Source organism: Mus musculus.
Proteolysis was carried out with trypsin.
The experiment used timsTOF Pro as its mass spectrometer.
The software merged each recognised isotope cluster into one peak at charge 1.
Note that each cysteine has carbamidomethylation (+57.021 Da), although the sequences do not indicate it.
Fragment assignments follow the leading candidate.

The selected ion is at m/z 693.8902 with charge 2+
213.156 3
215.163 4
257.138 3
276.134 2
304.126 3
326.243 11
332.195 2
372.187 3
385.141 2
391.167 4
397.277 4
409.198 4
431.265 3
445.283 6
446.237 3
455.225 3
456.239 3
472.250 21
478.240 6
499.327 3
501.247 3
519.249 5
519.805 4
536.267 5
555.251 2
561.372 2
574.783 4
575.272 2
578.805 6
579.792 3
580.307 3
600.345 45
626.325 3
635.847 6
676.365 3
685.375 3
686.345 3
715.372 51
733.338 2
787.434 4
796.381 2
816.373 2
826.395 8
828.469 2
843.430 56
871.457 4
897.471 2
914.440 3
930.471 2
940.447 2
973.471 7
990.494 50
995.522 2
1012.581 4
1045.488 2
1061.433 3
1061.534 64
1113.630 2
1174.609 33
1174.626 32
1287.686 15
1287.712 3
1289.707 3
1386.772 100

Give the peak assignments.
- 472.250: y4
- 600.345: y5 +K
- 715.372: y6 +D
- 843.430: y7 +Q
- 990.494: y8 +F
- 1061.534: y9 +A
- 1174.626: y10 +L
- 1287.712: y11 +L
- 326.243: b3 +VLL
- 397.277: b4 +A
- 787.434: b7 +FQD
- 1012.581: b9 +KP
- 455.225: y4-NH3
- 973.471: y8-NH3
- 578.805: y10-H2O(2+)
- 635.847: y11-NH3(2+)
- 685.375: precursor-NH3(2+)
- 1386.772: precursor
- 276.134: int. FQ
- 332.195: int. LAF
- 372.187: int. QDK
- 445.283: int. LLAF

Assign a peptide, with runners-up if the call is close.
VLLAFQDKPEAR
Estimated probability: 0.99
Runners-up: none found

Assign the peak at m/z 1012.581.
The peak at m/z 1012.581 comes from b9, that is, the first 9 residues (VLLAFQDKP), charge 1+.

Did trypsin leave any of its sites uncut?
No missed cleavages.